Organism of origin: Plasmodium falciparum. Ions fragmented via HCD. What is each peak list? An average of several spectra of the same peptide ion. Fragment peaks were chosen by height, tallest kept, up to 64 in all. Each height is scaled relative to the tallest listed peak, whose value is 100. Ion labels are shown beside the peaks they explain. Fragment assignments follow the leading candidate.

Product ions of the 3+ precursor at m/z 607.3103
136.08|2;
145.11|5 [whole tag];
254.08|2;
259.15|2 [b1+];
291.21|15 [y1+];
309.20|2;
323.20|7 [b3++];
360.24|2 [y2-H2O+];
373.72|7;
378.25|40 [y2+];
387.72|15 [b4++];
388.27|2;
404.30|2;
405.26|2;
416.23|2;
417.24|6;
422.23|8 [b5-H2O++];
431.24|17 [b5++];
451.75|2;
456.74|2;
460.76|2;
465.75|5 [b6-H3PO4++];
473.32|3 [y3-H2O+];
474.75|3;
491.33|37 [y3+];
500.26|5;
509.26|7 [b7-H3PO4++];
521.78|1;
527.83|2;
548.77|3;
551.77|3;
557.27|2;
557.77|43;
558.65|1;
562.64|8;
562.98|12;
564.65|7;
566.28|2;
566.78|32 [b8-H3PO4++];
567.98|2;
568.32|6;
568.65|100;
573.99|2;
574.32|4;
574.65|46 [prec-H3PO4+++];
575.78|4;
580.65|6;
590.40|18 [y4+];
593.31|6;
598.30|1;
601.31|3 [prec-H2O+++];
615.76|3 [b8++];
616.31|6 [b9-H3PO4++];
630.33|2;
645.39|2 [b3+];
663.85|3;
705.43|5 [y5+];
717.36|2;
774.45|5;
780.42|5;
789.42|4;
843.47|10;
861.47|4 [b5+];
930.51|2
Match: [+144.1021]-NK[+144.1021]NESS[+79.9663]SDVLSK[+144.1021]
Posterior probability: 45%
Not ruled out: [+144.1021]-NK[+144.1021]NES[+79.9663]SSDVLSK[+144.1021] 30%; [+144.1021]-NK[+144.1021]NESSS[+79.9663]DVLSK[+144.1021] 25%